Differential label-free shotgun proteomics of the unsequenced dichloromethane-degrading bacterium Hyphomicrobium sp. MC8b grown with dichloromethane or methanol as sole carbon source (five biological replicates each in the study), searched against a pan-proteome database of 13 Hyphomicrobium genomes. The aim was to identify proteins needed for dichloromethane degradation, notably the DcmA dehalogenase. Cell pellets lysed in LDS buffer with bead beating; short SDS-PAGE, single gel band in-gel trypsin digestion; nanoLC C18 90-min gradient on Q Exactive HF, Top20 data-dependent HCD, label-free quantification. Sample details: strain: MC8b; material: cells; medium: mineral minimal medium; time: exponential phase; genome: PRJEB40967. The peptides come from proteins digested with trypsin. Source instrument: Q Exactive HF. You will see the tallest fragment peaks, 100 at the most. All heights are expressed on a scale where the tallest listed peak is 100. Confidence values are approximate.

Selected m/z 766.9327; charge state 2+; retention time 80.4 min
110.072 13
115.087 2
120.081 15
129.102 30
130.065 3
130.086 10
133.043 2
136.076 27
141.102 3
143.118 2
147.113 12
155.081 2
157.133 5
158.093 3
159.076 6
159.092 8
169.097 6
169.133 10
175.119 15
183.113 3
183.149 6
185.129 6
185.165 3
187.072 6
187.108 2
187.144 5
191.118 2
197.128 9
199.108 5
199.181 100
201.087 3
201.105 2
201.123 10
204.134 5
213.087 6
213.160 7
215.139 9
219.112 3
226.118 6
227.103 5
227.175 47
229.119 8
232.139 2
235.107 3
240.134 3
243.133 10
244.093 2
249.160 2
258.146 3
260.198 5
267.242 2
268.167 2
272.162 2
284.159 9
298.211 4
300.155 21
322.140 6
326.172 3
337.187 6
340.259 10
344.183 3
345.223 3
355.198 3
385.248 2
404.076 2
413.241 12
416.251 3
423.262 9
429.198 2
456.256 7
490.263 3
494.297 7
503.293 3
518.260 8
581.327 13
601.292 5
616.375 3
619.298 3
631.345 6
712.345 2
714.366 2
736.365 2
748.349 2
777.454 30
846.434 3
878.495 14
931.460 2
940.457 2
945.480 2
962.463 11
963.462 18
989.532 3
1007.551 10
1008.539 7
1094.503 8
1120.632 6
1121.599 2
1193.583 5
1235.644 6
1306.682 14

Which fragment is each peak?
y1-H2O = 129.102 | y1-NH3 = 130.086 | immonium Y = 136.076 | y1 = 147.113 | int IA-CO = 157.133 | int SA = 159.076 | int VS-H2O = 169.097 | int PV-CO = 169.133 | int IA = 185.129 | int AD = 187.072 | int VS = 187.108 | int PV = 197.128 | int TP = 199.108 | a2 = 199.181 | int DL-CO = 201.123 | int LE-CO = 215.139 | b2 = 227.175 | int DL = 229.119 | int AY = 235.107 | int VSA-H2O = 240.134 | int LE = 243.133 | int VSA = 258.146 | y2 = 260.198 | int PVS = 284.159 | b3 = 298.211 | int IAD = 300.155 | int SAY = 322.140 | int LET-H2O = 326.172 | int LET = 344.183 | int PVSA = 355.198 | a4 = 385.248 | b4 = 413.241 | y3 = 423.262 | int ADLE = 429.198 | y4 = 494.297 | int PVSAY = 518.260 | y5 = 581.327 | int PVSAYL = 631.345 | y7 = 777.454 | y8 = 878.495 | y9-H2O = 989.532 | y9 = 1007.551 | y10 = 1120.632 | y11 = 1235.644 | y12 = 1306.682

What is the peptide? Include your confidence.
LIADLETPVSAYLK, confident

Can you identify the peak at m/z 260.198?
Peak at m/z 260.198, assigned y2: the last 2 residues (LK), charge 1+.

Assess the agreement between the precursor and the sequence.
The m/z calculates to 766.9322, so the error is +0.7 ppm.